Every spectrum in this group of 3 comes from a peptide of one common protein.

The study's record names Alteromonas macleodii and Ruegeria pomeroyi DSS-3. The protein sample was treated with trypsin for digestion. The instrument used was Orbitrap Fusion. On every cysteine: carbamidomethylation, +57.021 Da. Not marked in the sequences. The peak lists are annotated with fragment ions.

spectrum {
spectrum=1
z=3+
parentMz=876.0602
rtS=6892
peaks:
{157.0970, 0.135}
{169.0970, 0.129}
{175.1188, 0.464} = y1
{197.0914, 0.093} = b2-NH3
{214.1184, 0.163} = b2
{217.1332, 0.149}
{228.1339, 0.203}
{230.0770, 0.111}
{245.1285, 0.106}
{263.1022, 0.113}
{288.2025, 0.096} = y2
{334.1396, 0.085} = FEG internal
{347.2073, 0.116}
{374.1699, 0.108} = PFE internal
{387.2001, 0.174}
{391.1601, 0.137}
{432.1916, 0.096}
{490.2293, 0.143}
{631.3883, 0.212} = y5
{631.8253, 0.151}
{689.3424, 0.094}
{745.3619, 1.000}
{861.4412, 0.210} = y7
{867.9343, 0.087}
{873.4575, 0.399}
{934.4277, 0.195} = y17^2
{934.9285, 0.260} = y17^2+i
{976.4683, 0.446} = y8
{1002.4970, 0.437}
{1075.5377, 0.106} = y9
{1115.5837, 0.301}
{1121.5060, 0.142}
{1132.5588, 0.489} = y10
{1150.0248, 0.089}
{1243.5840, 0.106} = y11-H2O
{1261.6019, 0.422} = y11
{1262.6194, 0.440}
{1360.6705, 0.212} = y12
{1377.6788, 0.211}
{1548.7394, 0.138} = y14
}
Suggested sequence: VNDGPFEGFDGMVEGVDDDSQKLR
Match confidence: 99%

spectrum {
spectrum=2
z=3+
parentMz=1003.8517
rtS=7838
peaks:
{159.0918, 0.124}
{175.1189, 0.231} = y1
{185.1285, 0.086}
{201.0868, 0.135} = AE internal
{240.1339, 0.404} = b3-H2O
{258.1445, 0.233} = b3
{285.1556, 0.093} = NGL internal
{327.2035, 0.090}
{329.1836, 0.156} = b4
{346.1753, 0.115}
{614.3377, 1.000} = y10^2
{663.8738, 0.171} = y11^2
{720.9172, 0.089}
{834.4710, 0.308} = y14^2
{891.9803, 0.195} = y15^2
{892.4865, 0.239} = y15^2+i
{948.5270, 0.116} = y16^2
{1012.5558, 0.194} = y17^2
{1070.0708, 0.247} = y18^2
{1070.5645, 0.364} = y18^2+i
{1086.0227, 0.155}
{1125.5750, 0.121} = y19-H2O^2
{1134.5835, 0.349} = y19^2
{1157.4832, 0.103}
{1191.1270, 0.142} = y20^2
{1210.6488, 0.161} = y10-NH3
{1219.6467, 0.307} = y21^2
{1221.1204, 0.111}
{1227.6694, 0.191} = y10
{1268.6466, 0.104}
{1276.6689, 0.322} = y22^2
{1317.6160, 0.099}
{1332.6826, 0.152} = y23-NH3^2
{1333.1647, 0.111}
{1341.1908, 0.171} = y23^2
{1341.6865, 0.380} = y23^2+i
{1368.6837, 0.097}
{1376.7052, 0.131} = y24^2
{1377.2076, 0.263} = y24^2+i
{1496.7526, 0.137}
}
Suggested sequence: ASVAENGLEDQIDEVLVPTEEVIEVRR
Match confidence: 99%

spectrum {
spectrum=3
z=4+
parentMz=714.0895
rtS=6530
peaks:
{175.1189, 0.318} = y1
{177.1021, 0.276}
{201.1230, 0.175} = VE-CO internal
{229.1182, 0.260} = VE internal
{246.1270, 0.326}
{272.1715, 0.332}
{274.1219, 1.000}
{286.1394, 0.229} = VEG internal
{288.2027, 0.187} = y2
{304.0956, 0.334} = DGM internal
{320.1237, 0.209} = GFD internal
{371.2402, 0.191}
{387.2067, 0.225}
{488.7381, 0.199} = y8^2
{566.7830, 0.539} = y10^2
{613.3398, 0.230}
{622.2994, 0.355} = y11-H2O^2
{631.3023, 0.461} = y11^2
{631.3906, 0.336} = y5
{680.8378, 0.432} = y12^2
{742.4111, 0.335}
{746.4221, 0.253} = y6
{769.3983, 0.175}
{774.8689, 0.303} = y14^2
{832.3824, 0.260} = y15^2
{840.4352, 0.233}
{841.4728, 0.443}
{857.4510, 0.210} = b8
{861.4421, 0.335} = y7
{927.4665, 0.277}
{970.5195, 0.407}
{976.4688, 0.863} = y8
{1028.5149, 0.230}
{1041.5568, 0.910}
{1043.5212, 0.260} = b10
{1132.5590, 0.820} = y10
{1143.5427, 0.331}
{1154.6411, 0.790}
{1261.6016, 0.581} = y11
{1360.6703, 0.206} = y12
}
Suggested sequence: VKVNDGPFEGFDGMVEGVDDDSQKLR
Match confidence: 99%

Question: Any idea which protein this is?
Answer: Transcription termination/antitermination protein NusG (nusG, Q5LMP7, Ruegeria pomeroyi).

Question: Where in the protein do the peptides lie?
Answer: ASVAENGLEDQIDEVLVPTEEVIEVRR (24-50), VKVNDGPFEGFDGMVEGVDDDSQKLR (129-154), VNDGPFEGFDGMVEGVDDDSQKLR (131-154).

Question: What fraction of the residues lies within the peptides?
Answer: Covered residues: 53/177 (30%).